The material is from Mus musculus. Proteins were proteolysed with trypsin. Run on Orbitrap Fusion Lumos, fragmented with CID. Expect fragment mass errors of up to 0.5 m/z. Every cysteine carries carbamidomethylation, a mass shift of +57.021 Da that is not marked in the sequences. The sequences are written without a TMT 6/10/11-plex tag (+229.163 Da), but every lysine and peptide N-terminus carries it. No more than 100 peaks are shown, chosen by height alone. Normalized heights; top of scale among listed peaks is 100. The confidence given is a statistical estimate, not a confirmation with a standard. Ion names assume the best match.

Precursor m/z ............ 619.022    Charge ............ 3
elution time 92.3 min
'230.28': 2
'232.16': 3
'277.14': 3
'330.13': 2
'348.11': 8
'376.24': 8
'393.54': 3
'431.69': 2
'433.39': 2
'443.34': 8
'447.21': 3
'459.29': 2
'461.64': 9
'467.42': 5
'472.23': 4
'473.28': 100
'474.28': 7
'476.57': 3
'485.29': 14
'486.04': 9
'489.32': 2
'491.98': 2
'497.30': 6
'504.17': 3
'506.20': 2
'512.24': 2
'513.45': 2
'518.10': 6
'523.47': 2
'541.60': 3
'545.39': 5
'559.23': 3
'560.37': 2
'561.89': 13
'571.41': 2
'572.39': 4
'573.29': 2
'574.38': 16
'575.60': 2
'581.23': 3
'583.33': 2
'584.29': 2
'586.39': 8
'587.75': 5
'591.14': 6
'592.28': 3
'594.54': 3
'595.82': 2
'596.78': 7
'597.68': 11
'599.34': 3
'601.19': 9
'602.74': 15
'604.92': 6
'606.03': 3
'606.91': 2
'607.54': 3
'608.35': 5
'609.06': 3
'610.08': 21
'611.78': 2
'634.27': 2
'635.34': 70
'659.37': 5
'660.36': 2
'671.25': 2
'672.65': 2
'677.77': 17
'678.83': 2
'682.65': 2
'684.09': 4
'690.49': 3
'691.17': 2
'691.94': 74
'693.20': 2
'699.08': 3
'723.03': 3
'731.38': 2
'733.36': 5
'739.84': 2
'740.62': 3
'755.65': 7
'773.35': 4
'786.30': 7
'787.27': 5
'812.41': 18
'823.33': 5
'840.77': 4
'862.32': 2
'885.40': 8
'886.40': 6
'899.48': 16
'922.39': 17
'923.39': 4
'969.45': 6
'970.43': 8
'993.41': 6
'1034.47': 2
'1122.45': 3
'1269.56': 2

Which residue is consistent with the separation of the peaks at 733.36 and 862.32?
For a gap of 128.96, the match is glutamate (E), with residue mass 129.04.

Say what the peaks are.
{"376.24": "y1", "473.28": "y2", "586.39": "y3", "733.36": "y4", "862.32": "y5", "467.42": "y6²⁺", "823.33": "b5", "922.39": "b6", "461.64": "b6²⁺", "993.41": "b7", "1122.45": "b8", "561.89": "b8²⁺", "1269.56": "b9", "635.34": "b9²⁺", "691.94": "b10²⁺", "474.28": "y2 isotope", "923.39": "b6 isotope"}

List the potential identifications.
SVMLYVAEM(+15.99)IPK (near certain)

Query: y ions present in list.
y1, y2, y3, y4, y5 and y6.

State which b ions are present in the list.
b5, b6, b7, b8, b9 and b10.

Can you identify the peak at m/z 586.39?
The peak at m/z 586.39 comes from y3, that is, the last 3 residues (IPK), charge 1+.

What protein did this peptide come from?
Signal recognition particle 19 kDa protein (Srp19, Q9D7A6), residues 103 to 114; it is shared, with other genes numbering 1.